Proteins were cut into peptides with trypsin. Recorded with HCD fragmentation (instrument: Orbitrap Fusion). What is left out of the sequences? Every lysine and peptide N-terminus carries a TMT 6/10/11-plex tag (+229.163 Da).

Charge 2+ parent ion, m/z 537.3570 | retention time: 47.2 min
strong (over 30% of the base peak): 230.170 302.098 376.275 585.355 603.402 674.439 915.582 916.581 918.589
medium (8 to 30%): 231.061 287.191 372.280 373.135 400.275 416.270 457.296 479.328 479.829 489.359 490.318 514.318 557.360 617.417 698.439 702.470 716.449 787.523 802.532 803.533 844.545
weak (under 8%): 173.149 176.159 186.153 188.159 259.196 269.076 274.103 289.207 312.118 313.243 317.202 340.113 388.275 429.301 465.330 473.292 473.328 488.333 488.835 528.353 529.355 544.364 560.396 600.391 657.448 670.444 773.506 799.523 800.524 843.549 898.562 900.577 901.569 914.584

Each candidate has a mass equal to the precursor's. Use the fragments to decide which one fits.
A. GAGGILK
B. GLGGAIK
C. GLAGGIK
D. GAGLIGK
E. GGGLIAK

B, sequence GLGGAIK. Count of matched b and y ions: 6 for A, 12 for B, 9 for C, 4 for D and 6 for E.

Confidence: 0.85
Other possibilities: GLGGALK (0.15)
What each peak is for the leading candidate: 376.275: y1, 489.359: y2, 560.396: y3, 617.417: y4, 674.439: y5, 787.523: y6, 287.191: b1, 400.275: b2, 457.296: b3, 514.318: b4, 585.355: b5, 698.439: b6, 600.391: y4-NH3, 259.196: a1, 372.280: a2, 429.301: a3, 557.360: a5, 670.444: a6, 528.353: precursor-H2O++, 230.170: cleaved tag